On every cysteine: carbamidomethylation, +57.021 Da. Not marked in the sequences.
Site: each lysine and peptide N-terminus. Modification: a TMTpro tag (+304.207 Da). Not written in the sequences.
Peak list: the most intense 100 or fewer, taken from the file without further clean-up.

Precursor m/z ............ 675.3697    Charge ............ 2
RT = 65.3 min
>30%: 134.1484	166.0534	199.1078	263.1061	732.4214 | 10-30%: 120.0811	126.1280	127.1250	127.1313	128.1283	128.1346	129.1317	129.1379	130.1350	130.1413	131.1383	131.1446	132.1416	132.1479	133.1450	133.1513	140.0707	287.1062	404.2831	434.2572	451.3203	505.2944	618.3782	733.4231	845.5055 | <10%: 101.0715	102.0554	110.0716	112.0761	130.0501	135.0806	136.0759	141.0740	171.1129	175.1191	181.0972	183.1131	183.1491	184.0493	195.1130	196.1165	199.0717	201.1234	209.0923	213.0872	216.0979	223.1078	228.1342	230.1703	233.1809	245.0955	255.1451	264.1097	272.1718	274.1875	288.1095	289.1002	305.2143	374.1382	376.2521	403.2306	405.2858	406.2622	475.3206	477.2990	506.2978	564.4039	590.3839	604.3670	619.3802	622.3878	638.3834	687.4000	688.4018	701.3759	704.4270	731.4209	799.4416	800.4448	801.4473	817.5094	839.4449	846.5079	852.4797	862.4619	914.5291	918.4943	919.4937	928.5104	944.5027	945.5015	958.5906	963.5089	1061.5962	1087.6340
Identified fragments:
166.0534	y1
263.1061	y2
434.2572	b1
505.2944	b2
618.3782	b3
732.4214	b4
845.5055	b5
958.5906	b6
1087.6340	b7
199.1078	y2-CH4SO
245.0955	y2-H2O
374.1382	y3-H2O
852.4797	y8-CH4SO
406.2622	a1
477.2990	a2
590.3839	a3
704.4270	a4
817.5094	a5
228.1342	IN internal
102.0554	imm E
305.2143	tag ion
126.1280	tag reporter
127.1250	tag reporter
127.1313	tag reporter
128.1283	tag reporter
128.1346	tag reporter
129.1317	tag reporter
129.1379	tag reporter
130.1350	tag reporter
130.1413	tag reporter
131.1383	tag reporter
131.1446	tag reporter
132.1416	tag reporter
132.1479	tag reporter
133.1450	tag reporter
133.1513	tag reporter
134.1484	tag reporter
264.1097	y2 M+1
506.2978	b2 M+1
619.3802	b3 M+1
733.4231	b4 M+1
846.5079	b5 M+1
Best candidate: EAINLLEPM(+15.99)
Posterior probability: 99%
PTMs: oxidation on M9
Formula: C53[13C]7H101N11[15N]2O19S
Calculated monoisotopic mass: 1348.7233 Da
Precursor mass error: +1.1 ppm
From protein: 26S proteasome non-ATPase regulatory subunit 1 (PSMD1, Q99460)
Location: 667-675
Taxon: Homo sapiens
Specificity: one end was not made by the enzyme

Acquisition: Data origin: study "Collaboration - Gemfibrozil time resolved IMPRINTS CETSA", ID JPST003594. Material from Homo sapiens was analysed. Sample details: strain: PC3; fraction: 7. Digested with trypsin. Fragmentation by HCD; spectra measured on Q Exactive.